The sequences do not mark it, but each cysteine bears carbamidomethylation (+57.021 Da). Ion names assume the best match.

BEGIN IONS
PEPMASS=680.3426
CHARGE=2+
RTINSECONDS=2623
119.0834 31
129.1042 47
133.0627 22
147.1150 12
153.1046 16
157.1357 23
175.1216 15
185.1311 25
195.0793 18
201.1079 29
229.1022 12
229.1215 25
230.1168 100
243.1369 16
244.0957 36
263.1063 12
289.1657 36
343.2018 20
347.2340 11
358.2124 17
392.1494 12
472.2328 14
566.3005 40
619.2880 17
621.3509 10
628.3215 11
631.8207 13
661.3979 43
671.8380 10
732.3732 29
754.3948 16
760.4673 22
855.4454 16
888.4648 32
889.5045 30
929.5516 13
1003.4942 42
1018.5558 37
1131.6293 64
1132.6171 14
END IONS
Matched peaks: y1 at 175.1216, y2 at 289.1657, y5 at 619.2880, y6 at 732.3732, y8 at 888.4648, y9 at 1003.4942, y10++ at 566.3005, y11++ at 631.8207, b2 at 229.1022, b4 at 472.2328, b6 at 628.3215, a2 at 201.1079, precursor-NH3++ at 671.8380
First choice: PMKDGVITNDNR
Reliability: 0.99
Modified residues: none; Matched intensity: 30%; Cleavages seen: 8 of 11; Precursor neutral mass: 1358.671 Da

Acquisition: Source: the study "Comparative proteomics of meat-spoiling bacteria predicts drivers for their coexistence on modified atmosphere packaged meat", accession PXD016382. The sample: material: bacterial cells; medium: meat simulation medium; time: exponential growth phase. Proteolysis: trypsin. Fragmentation: HCD; instrument: Q Exactive HF-X.